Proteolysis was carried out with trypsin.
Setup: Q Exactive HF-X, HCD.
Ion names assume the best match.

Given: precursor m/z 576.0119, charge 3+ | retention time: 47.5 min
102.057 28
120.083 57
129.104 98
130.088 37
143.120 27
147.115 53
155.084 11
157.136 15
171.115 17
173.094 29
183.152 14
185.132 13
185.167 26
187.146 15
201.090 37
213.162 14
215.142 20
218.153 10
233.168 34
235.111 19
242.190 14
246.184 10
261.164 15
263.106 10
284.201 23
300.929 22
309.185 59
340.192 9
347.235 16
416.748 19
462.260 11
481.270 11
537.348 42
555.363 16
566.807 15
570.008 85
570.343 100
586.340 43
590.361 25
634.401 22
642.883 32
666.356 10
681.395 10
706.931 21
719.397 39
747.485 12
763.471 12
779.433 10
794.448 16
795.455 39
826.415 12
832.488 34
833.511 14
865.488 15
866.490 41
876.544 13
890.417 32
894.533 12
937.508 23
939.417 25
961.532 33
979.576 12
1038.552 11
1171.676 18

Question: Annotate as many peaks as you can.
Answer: y1 +K 147.115, y2 +V 246.184, y3 +T 347.235, y4 +D 462.260, y5 +K 590.361, y6 +E 719.397, y7 +I 832.488, y7++ 416.748, y8 +E 961.532, y8++ 481.270, y10 +PI 1171.676, y10++ 586.340, y11++ +L 642.883, y12++ +K 706.931, y13++ +I 763.471, b2 +EA 201.090, b5 +IKL 555.363, b8 +PIE 894.533, y1-H2O 129.104, y1-NH3 130.088, b5-H2O 537.348, b6-H2O 634.401, b7-H2O 747.485, b12-H2O++ 681.395, a1 102.057, a2 173.094, precursor-H2O+++ 570.008, int. AI-CO 157.136, int. AI 185.132, int. IK 242.190, int. PIE 340.192, precursor-H2O+++ iso1 570.343

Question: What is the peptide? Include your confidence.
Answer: EAIKLPIEIEKDTVK
Posterior probability: 0.99

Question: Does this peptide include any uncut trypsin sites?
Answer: 2 in total, after K4 and K11.

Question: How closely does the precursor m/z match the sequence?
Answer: The calculated value is m/z 576.0047, and the resulting error is +12.4 ppm.

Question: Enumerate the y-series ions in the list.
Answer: y1, y2, y3, y4, y5, y6, y7, y8, y10, y11, y12 and y13.

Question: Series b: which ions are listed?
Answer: b2, b5 and b8.